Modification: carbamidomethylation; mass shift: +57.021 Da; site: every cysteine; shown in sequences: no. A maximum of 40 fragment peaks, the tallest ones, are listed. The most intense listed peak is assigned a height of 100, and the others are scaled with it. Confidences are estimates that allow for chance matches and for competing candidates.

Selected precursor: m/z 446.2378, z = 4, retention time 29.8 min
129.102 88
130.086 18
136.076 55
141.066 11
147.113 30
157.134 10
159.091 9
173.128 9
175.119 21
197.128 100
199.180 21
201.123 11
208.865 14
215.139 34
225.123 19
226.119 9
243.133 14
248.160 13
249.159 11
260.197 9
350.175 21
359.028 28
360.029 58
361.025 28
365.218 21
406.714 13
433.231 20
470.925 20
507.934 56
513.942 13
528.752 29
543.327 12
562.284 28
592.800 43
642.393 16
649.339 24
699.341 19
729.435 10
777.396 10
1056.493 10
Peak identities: [(147.113, "y1 +K"), (248.160, "y2 +T"), (562.284, "y5 +DAQ"), (699.341, "y6 +H"), (350.175, "y6^2+"), (406.714, "y7^2+ +L"), (1056.493, "y9 +DE"), (528.752, "y9^2+"), (592.800, "y10^2+ +K"), (649.339, "y11^2+ +L"), (433.231, "y11^3+"), (470.925, "y12^3+ +L"), (513.942, "y13^3+ +E"), (243.133, "b2 +EL"), (129.102, "y1-H2O"), (130.086, "y1-NH3"), (225.123, "b2-H2O"), (215.139, "a2")]
Matches:
1) ELELLKDELHDAQTK | 99%
PTMs: none; Chemical formula: C77H128N20O28; Theoretical neutral mass: 1780.9207 Da; Explained intensity: 46%; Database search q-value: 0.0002; Measured neutral mass: 1780.922 Da

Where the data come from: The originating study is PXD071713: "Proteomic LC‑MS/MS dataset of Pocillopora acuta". The sample originates from Pocillopora acuta. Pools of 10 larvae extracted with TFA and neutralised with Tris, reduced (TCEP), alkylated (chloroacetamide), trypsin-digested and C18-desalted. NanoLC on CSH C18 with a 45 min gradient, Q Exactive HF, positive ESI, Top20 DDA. Recorded for this sample: material: whole larvae (pool of 10); time: stage 4 settler. The sample was digested using trypsin. Note that the data were acquired on Q Exactive HF with HCD fragmentation.